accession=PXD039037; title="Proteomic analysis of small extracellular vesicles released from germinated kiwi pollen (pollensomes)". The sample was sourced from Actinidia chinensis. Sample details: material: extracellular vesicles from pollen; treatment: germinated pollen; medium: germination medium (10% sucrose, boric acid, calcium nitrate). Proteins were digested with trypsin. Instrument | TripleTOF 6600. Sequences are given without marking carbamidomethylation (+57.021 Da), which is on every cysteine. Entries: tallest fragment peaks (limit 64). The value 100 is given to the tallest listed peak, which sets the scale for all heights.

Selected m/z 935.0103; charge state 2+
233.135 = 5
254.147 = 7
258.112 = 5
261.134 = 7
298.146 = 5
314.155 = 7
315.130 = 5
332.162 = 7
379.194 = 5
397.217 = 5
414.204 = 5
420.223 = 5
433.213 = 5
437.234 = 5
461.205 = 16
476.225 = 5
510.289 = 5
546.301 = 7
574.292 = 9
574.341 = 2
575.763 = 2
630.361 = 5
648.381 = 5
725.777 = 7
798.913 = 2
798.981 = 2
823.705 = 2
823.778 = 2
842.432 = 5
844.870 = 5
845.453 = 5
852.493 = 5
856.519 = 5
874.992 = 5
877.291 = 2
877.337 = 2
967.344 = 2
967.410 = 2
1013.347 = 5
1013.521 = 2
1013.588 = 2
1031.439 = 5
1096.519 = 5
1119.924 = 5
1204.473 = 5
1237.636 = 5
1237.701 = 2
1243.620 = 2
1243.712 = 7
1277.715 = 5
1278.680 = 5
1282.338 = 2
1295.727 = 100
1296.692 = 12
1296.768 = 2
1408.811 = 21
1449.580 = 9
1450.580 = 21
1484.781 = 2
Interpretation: M[Oxidation]LAEIPEGGVLLLENVR, probability 90%
Mass error: -0.9 ppm; Explained intensity: 50%; Protein's organism: Actinidia chinensis; Observed mass: 1868.006 Da
Ions assigned:
233.135 = 5 a2
254.147 = 7 ?
258.112 = 5 ?
261.134 = 7 ?
298.146 = 5 ?
314.155 = 7 b3-H2O
315.130 = 5 ?
332.162 = 7 b3
379.194 = 5 ?
397.217 = 5 ?
414.204 = 5 ?
420.223 = 5 ?
433.213 = 5 a4
437.234 = 5 ?
461.205 = 16 b4
476.225 = 5 ?
510.289 = 5 b5-CH4SO
546.301 = 7 ?
574.292 = 9 b5
574.341 = 2 ?
575.763 = 2 ?
630.361 = 5 y5
648.381 = 5 y12²⁺
725.777 = 7 ?
798.913 = 2 ?
798.981 = 2 ?
823.705 = 2 ?
823.778 = 2 ?
842.432 = 5 ?
844.870 = 5 ?
845.453 = 5 ?
852.493 = 5 y16-H2O²⁺
856.519 = 5 y7
874.992 = 5 ?
877.291 = 2 ?
877.337 = 2 ?
967.344 = 2 ?
967.410 = 2 ?
1013.347 = 5 ?
1013.521 = 2 ?
1013.588 = 2 ?
1031.439 = 5 ?
1096.519 = 5 ?
1119.924 = 5 ?
1204.473 = 5 ?
1237.636 = 5 ?
1237.701 = 2 ?
1243.620 = 2 ?
1243.712 = 7 ?
1277.715 = 5 y12-H2O
1278.680 = 5 y12-NH3
1282.338 = 2 ?
1295.727 = 100 y12
1296.692 = 12 ?
1296.768 = 2 ?
1408.811 = 21 y13
1449.580 = 9 ?
1450.580 = 21 ?
1484.781 = 2 ?